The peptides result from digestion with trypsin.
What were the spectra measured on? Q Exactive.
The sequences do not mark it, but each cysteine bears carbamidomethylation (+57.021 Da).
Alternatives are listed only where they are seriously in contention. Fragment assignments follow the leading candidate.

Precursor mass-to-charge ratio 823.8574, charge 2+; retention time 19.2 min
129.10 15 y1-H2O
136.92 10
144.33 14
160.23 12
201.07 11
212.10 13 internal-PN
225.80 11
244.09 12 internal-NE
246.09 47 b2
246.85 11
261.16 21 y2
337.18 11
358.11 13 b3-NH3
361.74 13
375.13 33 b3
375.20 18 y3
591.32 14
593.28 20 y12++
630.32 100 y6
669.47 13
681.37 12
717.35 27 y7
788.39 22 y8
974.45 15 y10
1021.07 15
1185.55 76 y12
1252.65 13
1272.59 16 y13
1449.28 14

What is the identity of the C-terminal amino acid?
Lysine, K.

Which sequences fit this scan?
MNESPNGEASPSANNK (confidence 99%)

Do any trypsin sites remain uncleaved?
No, none.

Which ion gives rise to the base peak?
The m/z 630.32 peak is y6, meaning the last 6 residues (PSANNK), charge 1+.

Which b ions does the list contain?
b2 and b3.

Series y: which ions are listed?
y2, y3, y6, y7, y8, y10, y12 and y13.